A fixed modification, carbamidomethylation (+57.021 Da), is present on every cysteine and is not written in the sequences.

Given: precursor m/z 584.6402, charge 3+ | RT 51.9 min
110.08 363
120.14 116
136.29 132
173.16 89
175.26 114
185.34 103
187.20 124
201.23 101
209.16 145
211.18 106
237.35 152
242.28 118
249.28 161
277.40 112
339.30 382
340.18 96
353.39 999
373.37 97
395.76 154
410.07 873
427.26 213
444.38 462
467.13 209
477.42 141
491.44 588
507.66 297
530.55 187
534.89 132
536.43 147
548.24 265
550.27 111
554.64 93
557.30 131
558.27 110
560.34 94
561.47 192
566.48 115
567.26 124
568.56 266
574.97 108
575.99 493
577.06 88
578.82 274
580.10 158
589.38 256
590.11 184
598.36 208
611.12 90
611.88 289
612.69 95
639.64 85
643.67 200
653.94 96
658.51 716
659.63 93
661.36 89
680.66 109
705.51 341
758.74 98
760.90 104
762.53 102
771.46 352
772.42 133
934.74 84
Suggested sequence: HVDDTHLYITIPTAR
Conf.: secure, 99%
Mods: none
Precursor error: -0.8 ppm
Share of listed intensity explained: 52%
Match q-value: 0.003
Species: Mus musculus
Measured neutral mass: 1750.899 Da
What each peak is:
110.08 363 Imm-H
120.14 116 ?
136.29 132 Imm-Y
173.16 89 ?
175.26 114 y1
185.34 103 ?
187.20 124 ?
201.23 101 ?
209.16 145 a2
211.18 106 ?
237.35 152 b2
242.28 118 ?
249.28 161 ?
277.40 112 ?
339.30 382 ?
340.18 96 ?
353.39 999 b6(2+)
373.37 97 ?
395.76 154 ?
410.07 873 b7(2+)
427.26 213 ?
444.38 462 y4
467.13 209 ?
477.42 141 ?
491.44 588 b8(2+)
507.66 297 ?
530.55 187 ?
534.89 132 ?
536.43 147 ?
548.24 265 b9(2+)
550.27 111 b5-H2O
554.64 93 ?
557.30 131 y5
558.27 110 ?
560.34 94 ?
561.47 192 ?
566.48 115 ?
567.26 124 ?
568.56 266 ?
574.97 108 ?
575.99 493 ?
577.06 88 ?
578.82 274 prec-H2O(3+)
580.10 158 ?
589.38 256 ?
590.11 184 ?
598.36 208 b10(2+)
611.12 90 ?
611.88 289 ?
612.69 95 ?
639.64 85 ?
643.67 200 y11(2+)
653.94 96 ?
658.51 716 y6
659.63 93 y6 iso1
661.36 89 ?
680.66 109 ?
705.51 341 b6
758.74 98 y13(2+)
760.90 104 ?
762.53 102 ?
771.46 352 y7
772.42 133 y7 iso1
934.74 84 y8

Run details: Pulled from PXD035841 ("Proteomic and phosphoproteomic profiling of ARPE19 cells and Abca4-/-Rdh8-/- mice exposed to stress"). Species in the dataset: Homo sapiens and Mus musculus. Sample conditions: genotype: Abca4-/-Rdh8-/- double knockout; material: retina. The sample was digested using trypsin. MS/MS on Orbitrap Fusion Lumos, fragmentation by HCD. Fragments were measured at unit resolution, so match them within 0.5 m/z.